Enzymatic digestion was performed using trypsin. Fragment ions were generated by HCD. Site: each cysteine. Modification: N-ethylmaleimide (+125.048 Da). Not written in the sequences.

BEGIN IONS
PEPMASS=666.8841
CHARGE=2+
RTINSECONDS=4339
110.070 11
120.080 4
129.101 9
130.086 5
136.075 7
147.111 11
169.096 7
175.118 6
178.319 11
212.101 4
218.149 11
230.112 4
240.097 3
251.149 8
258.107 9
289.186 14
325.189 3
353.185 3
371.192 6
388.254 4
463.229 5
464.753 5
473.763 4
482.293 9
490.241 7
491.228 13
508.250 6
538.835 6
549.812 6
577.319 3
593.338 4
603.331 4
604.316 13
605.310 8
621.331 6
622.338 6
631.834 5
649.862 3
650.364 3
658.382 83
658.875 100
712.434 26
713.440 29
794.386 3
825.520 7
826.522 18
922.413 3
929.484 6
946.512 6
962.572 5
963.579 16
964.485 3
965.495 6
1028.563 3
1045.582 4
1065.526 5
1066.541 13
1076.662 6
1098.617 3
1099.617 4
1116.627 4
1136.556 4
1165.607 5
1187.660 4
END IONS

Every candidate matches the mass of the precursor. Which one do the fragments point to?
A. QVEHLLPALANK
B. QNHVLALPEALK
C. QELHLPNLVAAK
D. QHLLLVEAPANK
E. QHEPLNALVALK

QELHLPNLVAAK, choice C. A count of matched b and y ions gives 1 for A, 1 for B, 11 for C, 1 for D and 2 for E.

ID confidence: almost certain, 99%
Fragment matches:
| m/z | ion |
|---|---|
| 147.111 | y1+ |
| 218.149 | y2+ |
| 289.186 | y3+ |
| 388.254 | y4+ |
| 712.434 | y7+ |
| 825.520 | y8+ |
| 962.572 | y9+ |
| 258.107 | b2+ |
| 371.192 | b3+ |
| 508.250 | b4+ |
| 621.331 | b5+ |
| 129.101 | y1-H2O+ |
| 130.086 | y1-NH3+ |
| 1187.660 | y11-NH3+ |
| 240.097 | b2-H2O+ |
| 353.185 | b3-H2O+ |
| 490.241 | b4-H2O+ |
| 491.228 | b4-NH3+ |
| 603.331 | b5-H2O+ |
| 604.316 | b5-NH3+ |
| 464.753 | b8-NH3++ |
| 230.112 | a2+ |
| 593.338 | a5+ |
| 212.101 | internal PN |
| 251.149 | internal LH |
| 110.070 | imm H |